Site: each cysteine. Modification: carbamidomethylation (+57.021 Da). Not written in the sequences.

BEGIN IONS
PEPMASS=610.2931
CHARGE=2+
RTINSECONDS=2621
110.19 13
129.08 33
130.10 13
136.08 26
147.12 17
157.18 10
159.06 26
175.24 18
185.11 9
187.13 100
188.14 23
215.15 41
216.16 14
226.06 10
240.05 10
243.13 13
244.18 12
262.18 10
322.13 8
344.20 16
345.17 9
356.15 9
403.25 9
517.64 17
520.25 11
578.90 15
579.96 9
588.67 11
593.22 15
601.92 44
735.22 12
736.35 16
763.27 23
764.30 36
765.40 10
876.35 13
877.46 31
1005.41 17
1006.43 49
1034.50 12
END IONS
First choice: TLELNEEESR - 99%
Modified residues: none | Molecular formula: C49H82N14O22 | Precursor mass error: -1.0 ppm | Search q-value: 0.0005 | Neutral mass: 1218.572 Da
Peak annotations:
157.18,y1-H2O
175.24,y1
187.13,a2
215.15,b2
262.18,y2
344.20,b3
520.25,y4
763.27,y6
876.35,y7
1005.41,y8

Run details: Derived from Salmonella phage SPN3US. Experimental condition: material: cells; medium: M9CA medium with glucose. Proteolysis was carried out with trypsin. Instrument | Orbitrap Fusion Lumos. MS2 resolution: low (0.5 m/z tolerance).